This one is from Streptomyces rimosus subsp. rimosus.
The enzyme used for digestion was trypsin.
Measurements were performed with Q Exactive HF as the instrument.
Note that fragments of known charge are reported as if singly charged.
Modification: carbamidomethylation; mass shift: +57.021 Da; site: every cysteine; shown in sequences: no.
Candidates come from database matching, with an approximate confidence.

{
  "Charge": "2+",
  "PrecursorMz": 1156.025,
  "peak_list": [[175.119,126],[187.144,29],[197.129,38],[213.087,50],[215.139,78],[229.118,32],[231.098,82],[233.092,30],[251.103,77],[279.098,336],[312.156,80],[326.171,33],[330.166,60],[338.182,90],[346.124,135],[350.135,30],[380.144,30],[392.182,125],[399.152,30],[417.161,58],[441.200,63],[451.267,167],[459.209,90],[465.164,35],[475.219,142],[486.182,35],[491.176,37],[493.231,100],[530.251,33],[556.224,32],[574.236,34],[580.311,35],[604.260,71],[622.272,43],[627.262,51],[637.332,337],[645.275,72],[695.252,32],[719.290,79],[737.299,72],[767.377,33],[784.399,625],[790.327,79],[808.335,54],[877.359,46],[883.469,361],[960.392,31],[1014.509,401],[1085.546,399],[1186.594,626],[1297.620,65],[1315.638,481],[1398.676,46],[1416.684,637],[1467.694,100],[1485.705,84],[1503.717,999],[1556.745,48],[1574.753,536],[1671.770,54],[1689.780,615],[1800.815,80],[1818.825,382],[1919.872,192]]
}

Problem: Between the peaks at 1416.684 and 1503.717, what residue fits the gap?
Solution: It works out to 87.033, which fits serine (S) (residue mass 87.032).

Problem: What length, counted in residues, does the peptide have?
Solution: A total of 20 residues.

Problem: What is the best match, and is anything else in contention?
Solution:
1) YDLTEDASTETAMVFGELYR | very high, 99%

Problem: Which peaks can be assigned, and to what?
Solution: 175.119 -> y1 | 187.144 -> internal LT-CO | 197.129 -> internal LT-H2O | 213.087 -> internal TE-H2O | 215.139 -> internal LT | 229.118 -> internal DL | 231.098 -> internal TE | 251.103 -> a2 | 279.098 -> b2 | 312.156 -> internal DLT-H2O | 330.166 -> internal DLT | 338.182 -> y2 | 346.124 -> internal TED | 392.182 -> b3 | 417.161 -> internal TEDA | 451.267 -> y3 | 459.209 -> internal DLTE | 475.219 -> b4-H2O | 493.231 -> b4 | 580.311 -> y4 | 604.260 -> b5-H2O | 622.272 -> b5 | 637.332 -> y5 | 719.290 -> b6-H2O | 737.299 -> b6 | 767.377 -> y6-NH3 | 784.399 -> y6 | 790.327 -> b7-H2O | 808.335 -> b7 | 877.359 -> b8-H2O | 883.469 -> y7 | 1014.509 -> y8 | 1085.546 -> y9 | 1186.594 -> y10 | 1297.620 -> y11-H2O | 1315.638 -> y11 | 1398.676 -> y12-H2O | 1416.684 -> y12 | 1485.705 -> y13-H2O | 1503.717 -> y13 | 1556.745 -> y14-H2O | 1574.753 -> y14 | 1671.770 -> y15-H2O | 1689.780 -> y15 | 1800.815 -> y16-H2O | 1818.825 -> y16 | 1919.872 -> y17

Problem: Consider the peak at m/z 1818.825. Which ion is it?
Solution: The peak at m/z 1818.825 is assigned to y16, which represents the last 16 residues (EDASTETAMVFGELYR), charge 1+.

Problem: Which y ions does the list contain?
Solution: y1, y2, y3, y4, y5, y6, y7, y8, y9, y10, y11, y12, y13, y14, y15, y16 and y17.

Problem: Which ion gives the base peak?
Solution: That peak, m/z 1503.717, is y13: the last 13 residues (STETAMVFGELYR), charge 1+.